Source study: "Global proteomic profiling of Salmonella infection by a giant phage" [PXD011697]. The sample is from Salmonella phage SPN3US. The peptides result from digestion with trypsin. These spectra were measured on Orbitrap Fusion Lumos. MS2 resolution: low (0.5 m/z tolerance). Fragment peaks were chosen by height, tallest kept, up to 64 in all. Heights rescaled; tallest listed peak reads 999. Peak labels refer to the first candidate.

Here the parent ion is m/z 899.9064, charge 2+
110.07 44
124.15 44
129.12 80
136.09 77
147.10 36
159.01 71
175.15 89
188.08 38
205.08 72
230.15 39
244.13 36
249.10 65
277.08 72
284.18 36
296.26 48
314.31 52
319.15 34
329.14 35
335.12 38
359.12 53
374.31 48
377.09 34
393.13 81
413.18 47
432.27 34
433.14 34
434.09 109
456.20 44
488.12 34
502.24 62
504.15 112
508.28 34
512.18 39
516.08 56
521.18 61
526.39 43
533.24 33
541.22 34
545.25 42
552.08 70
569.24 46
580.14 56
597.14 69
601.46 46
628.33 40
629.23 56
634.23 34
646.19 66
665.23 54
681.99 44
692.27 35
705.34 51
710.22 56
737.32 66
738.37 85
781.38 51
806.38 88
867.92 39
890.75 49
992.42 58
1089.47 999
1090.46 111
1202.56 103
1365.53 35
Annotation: 136.09 [Imm-Y] | 175.15 [y1] | 205.08 [b2] | 319.15 [b3] | 434.09 [b4] | 504.15 [y3-NH3] | 521.18 [y3] | 545.25 [y9²⁺] | 569.24 [a5] | 580.14 [b5-NH3] | 597.14 [b5] | 634.23 [y4] | 692.27 [b6-H2O] | 705.34 [y5] | 710.22 [b6] | 806.38 [y6] | 992.42 [y8] | 1089.47 [y9] | 1090.46 [y9+i] | 1202.56 [y10] | 1365.53 [y11]
Peptide: GM[+15.9949]NDYLPGETAIW[+31.9898]QR (confidence 75%) / something else (confidence 25%)
Measured neutral mass: 1797.798 Da